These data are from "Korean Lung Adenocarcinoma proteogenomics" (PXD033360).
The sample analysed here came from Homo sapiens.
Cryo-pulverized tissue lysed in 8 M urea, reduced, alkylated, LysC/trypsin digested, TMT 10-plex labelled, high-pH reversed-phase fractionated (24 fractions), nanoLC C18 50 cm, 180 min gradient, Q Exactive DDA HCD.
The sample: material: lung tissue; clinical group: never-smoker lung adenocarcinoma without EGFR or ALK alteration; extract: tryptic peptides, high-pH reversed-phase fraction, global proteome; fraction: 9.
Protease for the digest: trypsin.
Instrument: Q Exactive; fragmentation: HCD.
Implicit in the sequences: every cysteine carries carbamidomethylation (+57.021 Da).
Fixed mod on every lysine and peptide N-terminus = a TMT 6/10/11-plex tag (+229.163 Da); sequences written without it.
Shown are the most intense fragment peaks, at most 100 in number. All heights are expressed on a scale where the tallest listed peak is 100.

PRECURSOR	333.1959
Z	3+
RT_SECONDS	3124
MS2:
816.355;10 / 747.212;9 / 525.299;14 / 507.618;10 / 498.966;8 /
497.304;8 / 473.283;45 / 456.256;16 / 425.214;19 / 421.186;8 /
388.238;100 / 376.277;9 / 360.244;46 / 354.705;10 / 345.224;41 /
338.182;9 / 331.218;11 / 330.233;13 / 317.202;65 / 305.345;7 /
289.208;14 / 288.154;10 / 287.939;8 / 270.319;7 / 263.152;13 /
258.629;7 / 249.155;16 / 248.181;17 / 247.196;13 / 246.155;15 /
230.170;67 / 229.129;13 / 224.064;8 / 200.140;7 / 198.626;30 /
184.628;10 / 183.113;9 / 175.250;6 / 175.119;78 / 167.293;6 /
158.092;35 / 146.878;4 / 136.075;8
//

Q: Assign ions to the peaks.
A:
  158.092 y1-NH3
  175.119 y1
  229.129 y2-NH3
  230.170 whole tag
  246.155 y2
  263.152 b3²⁺
  289.208 a1
  317.202 b1
  345.224 y3
  360.244 a2
  388.238 b2
  456.256 y4-NH3
  473.283 y4
  497.304 a3
  525.299 b3

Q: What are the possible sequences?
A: SAHQVAR, probability 0.99

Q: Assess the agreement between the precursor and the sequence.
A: Calculated m/z: 333.1962; error: -0.9 ppm.

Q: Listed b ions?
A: b1, b2 and b3.

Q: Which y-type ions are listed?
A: y1, y2, y3 and y4.

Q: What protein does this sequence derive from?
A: Pyruvate kinase PKM (PKM, P14618), residues 437 to 443.